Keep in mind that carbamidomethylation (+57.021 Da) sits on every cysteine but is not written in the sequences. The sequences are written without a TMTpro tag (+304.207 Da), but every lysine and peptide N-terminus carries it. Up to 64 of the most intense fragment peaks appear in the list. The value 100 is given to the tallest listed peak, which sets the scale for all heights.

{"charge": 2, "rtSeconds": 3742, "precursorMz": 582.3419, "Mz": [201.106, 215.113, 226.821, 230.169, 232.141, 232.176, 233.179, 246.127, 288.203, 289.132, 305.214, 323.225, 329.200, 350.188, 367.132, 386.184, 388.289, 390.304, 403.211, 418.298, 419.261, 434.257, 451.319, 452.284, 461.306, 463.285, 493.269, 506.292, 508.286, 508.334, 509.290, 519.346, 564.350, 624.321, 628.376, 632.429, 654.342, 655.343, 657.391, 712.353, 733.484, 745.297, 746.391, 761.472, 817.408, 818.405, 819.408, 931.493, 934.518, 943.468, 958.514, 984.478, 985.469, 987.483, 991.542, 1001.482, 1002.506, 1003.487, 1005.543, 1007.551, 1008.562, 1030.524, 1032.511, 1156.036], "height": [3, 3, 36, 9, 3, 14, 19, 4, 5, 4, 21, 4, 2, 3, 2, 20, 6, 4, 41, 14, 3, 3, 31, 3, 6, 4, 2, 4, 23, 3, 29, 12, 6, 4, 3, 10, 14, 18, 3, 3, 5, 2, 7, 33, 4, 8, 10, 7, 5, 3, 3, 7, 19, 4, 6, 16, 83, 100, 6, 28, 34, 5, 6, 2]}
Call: LTIEPMR
Estimated confidence: 80%
Also possible: -
Precursor neutral mass: 1162.669 Da
Marked peaks: 289.132 is y2-NH3, 305.214 is tag ion, 386.184 is y3-NH3, 390.304 is a1, 403.211 is y3, 418.298 is b1, 519.346 is b2, 632.429 is b3, 746.391 is y6, 761.472 is b4

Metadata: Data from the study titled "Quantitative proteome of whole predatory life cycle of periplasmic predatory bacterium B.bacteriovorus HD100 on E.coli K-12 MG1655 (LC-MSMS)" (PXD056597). Taxonomy: Bdellovibrio bacteriovorus HD100. Recorded for this sample: strain: HD100 and K-12 MG1655; material: cell pellet; genotype: wild type; medium: Ca/HEPES buffer. Enzyme: trypsin. Analysis was carried out on Orbitrap Fusion Lumos.